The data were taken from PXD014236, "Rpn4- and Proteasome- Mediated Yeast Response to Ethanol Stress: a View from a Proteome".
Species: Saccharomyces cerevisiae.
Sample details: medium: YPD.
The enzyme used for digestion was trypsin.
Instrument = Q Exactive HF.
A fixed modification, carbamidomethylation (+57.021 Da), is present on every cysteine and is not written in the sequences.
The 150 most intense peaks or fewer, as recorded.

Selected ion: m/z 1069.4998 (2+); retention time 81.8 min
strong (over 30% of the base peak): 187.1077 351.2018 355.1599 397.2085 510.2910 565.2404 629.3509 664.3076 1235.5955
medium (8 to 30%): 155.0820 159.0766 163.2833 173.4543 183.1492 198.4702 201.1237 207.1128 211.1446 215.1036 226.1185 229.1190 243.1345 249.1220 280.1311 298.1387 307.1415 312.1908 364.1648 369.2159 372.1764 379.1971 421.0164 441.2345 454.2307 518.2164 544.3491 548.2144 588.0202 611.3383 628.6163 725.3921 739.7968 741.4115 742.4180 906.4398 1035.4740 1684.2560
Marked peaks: 307.1415 (y2 +CK); 364.1648 (y3 +G); 565.2404 (y5 +SN); 664.3076 (y6 +V); 906.4398 (y8 +EI); 1035.4740 (y9 +E); 1235.5955 (y11 +SL); 215.1036 (b2 +DV); 548.2144 (y5-NH3); 298.1387 (b3-H2O); 187.1077 (a2); 372.1764 (int. LEE)
Candidate: DVTTGNSEVSLEEIVSNGCK, 0.90
PTMs: only the fixed ones; Calculated mass: 2136.9845 Da; Intensity explained: 34%; Protein match: Multisubstrate pseudouridine synthase 7 (PUS7, Q08647); Order taken from the database: D1-V2, T3-V9, S10-L11, E13-I14, S16-N17, C19-K20